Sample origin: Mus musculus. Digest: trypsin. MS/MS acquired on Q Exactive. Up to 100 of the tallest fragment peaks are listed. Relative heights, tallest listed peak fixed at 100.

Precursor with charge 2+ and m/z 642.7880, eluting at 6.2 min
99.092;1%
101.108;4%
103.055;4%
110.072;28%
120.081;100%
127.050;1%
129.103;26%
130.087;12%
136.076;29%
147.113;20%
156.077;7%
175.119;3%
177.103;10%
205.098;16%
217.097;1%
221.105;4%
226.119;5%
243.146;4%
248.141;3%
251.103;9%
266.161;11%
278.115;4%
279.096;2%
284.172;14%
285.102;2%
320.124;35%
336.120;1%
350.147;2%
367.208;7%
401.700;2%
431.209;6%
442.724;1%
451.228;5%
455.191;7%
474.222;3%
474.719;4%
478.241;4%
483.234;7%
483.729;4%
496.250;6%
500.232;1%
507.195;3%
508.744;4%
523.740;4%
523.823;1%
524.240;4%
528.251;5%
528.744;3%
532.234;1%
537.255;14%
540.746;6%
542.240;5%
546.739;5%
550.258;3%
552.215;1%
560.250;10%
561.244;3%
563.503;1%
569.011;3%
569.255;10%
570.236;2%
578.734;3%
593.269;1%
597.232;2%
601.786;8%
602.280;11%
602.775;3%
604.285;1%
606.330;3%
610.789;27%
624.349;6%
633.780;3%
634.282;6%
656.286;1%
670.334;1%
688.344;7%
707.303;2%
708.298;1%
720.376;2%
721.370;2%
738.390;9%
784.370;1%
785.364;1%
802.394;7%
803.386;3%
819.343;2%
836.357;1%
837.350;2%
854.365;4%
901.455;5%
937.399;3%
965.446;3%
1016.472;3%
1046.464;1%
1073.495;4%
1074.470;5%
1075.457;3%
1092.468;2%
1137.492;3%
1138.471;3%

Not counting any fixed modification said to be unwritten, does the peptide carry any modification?
Yes. Modification entry: oxidation on M8.

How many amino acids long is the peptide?
10 residues long.

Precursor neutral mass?
1283.561 Da, i.e. (m/z − 1.00728) × 2.

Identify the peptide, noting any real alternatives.
1. FGDYNKEM[Oxidation]HK (99%)

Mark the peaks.
101.108 [immonium K], 110.072 [immonium H], 120.081 [immonium F], 129.103 [y1-H2O], 130.087 [y1-NH3], 136.076 [immonium Y], 147.113 [y1], 177.103 [a2], 205.098 [b2], 243.146 [internal NK], 251.103 [internal DY-CO], 266.161 [y2-H2O], 278.115 [internal YN], 279.096 [internal DY], 284.172 [y2], 285.102 [internal M[Oxidation]H], 320.124 [b3], 336.120 [internal GDY], 367.208 [y3-CH4SO], 401.700 [y6++], 431.209 [y3], 451.228 [y7-CH4SO++], 474.222 [y7-H2O++], 474.719 [y7-NH3++], 483.234 [y7++], 496.250 [y4-CH4SO], 508.744 [y8-CH4SO++], 532.234 [y8-NH3++], 537.255 [y9-CH4SO++], 540.746 [y8++], 542.240 [y4-H2O], 560.250 [y4], 569.255 [y9++], 597.232 [b5], 610.789 [p-CH4SO++], 624.349 [y5-CH4SO], 633.780 [p-H2O++], 634.282 [p-NH3++], 670.334 [y5-H2O], 688.344 [y5], 707.303 [b6-H2O], 708.298 [b6-NH3], 738.390 [y6-CH4SO], 784.370 [y6-H2O], 785.364 [y6-NH3], 802.394 [y6], 836.357 [b7-H2O], 837.350 [b7-NH3], 854.365 [b7], 901.455 [y7-CH4SO], 965.446 [y7], 1074.470 [b9-CH4SO], 1137.492 [y9], 1138.471 [b9]